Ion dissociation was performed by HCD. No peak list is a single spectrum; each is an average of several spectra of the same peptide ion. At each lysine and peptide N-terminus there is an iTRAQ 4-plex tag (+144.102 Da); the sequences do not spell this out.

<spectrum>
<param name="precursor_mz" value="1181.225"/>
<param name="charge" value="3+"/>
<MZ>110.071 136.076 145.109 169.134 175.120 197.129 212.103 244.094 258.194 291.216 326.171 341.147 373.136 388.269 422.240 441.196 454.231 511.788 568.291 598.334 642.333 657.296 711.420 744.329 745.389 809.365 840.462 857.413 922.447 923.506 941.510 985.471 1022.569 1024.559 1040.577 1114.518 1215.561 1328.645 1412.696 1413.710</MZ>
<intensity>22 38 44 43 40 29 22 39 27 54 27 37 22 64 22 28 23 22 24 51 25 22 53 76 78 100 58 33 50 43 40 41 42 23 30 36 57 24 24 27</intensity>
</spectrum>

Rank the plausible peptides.
1. LPNEIETVNEEMPVEDETLTEQISSEHER (prob. 0.99)

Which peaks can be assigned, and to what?
175.120  y1 +R
657.296  y5
744.329  y6 +S
857.413  y7 +I
985.471  y8 +Q
1114.518  y9 +E
1215.561  y10 +T
1328.645  y11 +L
258.194  b1 +L
598.334  b4 +PNE
711.420  b5 +I
840.462  b6 +E
941.510  b7 +T
1040.577  b8 +V
1412.696  b11 +NEE
923.506  b7-18
1022.569  b8-18
169.134  PV-28 internal
197.129  PV internal
212.103  PN internal
244.094  NE internal
326.171  PVE internal
341.147  PNE internal
373.136  NEE internal
441.196  PVED internal
454.231  PNEI internal
110.071  imm H
145.109  tag ion
1413.710  b11 13C

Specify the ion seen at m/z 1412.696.
Ion b11 is the peak at m/z 1412.696: the first 11 residues (LPNEIETVNEE), charge 1+.

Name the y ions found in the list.
y1, y5, y6, y7, y8, y9, y10 and y11.

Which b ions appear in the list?
b1, b4, b5, b6, b7, b8 and b11.